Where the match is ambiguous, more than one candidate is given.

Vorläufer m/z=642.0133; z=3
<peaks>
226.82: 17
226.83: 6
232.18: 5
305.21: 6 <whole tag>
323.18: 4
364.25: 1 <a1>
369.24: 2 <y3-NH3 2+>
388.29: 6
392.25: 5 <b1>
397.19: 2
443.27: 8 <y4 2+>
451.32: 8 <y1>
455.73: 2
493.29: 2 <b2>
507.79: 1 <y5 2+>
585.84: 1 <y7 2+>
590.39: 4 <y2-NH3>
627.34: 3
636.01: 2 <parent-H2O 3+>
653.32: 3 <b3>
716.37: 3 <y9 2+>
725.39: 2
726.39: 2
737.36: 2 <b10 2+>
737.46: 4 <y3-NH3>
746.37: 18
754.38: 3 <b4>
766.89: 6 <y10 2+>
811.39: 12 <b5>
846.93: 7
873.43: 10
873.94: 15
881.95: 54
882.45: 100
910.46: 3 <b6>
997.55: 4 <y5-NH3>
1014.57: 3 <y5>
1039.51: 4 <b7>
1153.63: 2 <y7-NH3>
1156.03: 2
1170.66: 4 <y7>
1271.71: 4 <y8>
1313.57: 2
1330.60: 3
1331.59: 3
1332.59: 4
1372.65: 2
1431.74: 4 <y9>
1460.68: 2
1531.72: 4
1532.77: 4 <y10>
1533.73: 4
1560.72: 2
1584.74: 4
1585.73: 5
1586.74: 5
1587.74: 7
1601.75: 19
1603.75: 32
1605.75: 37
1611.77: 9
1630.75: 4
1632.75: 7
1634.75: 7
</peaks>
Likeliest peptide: (tmtpro)-STC(cam)TGVEMFRK(tmtpro)
P(correct): 0.99
Modifications: a TMTpro tag on the N-terminus, carbamidomethylation on C3 and a TMTpro tag on K11
Explained intensity: 20%
Bond coverage: 8 of 10
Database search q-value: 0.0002
Measured neutral mass: 1923.018 Da

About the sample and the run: The proteins had been digested by trypsin. The mass spectrometer used for acquisition was Orbitrap Fusion Lumos.